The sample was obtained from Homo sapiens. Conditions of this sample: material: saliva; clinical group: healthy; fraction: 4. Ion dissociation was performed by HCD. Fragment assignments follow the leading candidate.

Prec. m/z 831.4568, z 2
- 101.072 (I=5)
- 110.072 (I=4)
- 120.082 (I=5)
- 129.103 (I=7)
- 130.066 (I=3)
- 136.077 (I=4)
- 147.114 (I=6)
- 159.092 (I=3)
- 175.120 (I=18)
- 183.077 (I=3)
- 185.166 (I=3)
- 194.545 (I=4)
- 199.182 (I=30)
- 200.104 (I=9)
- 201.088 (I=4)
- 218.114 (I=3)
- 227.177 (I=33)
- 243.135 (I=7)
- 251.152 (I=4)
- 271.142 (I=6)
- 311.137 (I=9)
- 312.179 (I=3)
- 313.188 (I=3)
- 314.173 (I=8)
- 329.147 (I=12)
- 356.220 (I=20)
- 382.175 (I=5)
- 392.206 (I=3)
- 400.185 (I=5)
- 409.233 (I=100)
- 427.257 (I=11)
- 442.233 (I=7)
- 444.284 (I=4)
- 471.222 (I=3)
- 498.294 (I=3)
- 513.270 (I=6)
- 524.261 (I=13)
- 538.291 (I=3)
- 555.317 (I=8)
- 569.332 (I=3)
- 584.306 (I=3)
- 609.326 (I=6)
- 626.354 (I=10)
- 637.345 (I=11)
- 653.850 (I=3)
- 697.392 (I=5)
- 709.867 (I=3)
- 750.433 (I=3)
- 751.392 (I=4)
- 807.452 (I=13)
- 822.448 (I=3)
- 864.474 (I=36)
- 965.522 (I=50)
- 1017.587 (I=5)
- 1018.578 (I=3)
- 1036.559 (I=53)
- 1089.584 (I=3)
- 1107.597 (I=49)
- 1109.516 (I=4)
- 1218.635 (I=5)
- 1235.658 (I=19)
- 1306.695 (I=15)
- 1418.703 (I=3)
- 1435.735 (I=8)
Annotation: 175.120 is y1 +R | 312.179 is y2 +H | 409.233 is y3 +P | 524.261 is y4 +D | 637.345 is y5 +I | 750.433 is y6 +I | 807.452 is y7 +G | 864.474 is y8 +G | 965.522 is y9 +T | 1036.559 is y10 +A | 1107.597 is y11 +A | 1235.658 is y12 +Q | 1306.695 is y13 +A | 653.850 is y13²⁺ | 1435.735 is y14 +E | 227.177 is b2 +LL | 356.220 is b3 +E | 427.257 is b4 +A | 555.317 is b5 +Q | 626.354 is b6 +A | 697.392 is b7 +A | 392.206 is y3-NH3 | 1089.584 is y11-H2O | 1218.635 is y12-NH3 | 1418.703 is y14-NH3 | 538.291 is b5-NH3 | 609.326 is b6-NH3 | 199.182 is a2 | 822.448 is prec-H2O²⁺ | 183.077 is internal EA-H2O | 200.104 is internal AQ | 201.088 is internal EA | 243.135 is internal LE | 271.142 is internal AQA | 311.137 is internal EAQ-H2O | 314.173 is internal LEA | 329.147 is internal EAQ | 400.185 is internal EAQA | 442.233 is internal LEAQ | 101.072 is imm(Q) | 110.072 is imm(H)
Candidates:
* LLEAQAATGGIIDPHR (prob. 99%)
Elemental formula: C72H120N22O23
Monoisotopic mass: 1660.8897 Da
Intensity explained: 87%
Measured neutral mass: 1660.899 Da